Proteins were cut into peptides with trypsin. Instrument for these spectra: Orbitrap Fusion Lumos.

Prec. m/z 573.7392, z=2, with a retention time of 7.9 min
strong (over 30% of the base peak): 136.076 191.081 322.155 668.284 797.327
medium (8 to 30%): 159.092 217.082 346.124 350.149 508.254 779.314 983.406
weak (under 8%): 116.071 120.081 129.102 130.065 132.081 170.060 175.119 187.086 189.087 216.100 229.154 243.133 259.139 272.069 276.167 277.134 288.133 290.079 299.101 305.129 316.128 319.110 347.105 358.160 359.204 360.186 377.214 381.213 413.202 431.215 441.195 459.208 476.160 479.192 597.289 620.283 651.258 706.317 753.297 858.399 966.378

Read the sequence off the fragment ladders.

For precursor m/z 573.7392 and charge 2+: neutral mass 1145.464 Da.

For the y series, read from the C-terminus and start from water plus a proton (19.018):
y1 175.119: +156.101 = R
y2 276.167: +101.048 = T
y3 377.214: +101.047 = T
y4 508.254: +131.040 = M
y5 668.284: +160.030 = C(+57.02)
y6 797.327: +129.043 = E
y7 983.406: +186.079 = W
Gap between the last y ion and the whole peptide (MH+): 163.07 = Y

b series, read from the N-terminus, starting from a proton (1.007):
b2 350.149: +349.142 = a gap that may be W + Y (this step gives no order)
b3 479.192: +129.043 = E

Result: YWEC[Carbamidomethyl]MTTR, 1145.463 Da (calculated).

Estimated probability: 0.99
What each peak is:
ion	m/z
imm. Y	136.076
imm. W	159.092
y1	175.119
y2-NH3	259.139
int. EC[Carbamidomethyl]-H2O	272.069
y2	276.167
int. WE-CO	288.133
int. EC[Carbamidomethyl]	290.079
int. WE	316.128
a2	322.155
b2	350.149
y3-H2O	359.204
y3-NH3	360.186
y3	377.214
int. WEC[Carbamidomethyl]	476.160
b3	479.192
y4	508.254
y5-NH3	651.258
y5	668.284
y6-H2O	779.314
y6	797.327
y7-NH3	966.378
y7	983.406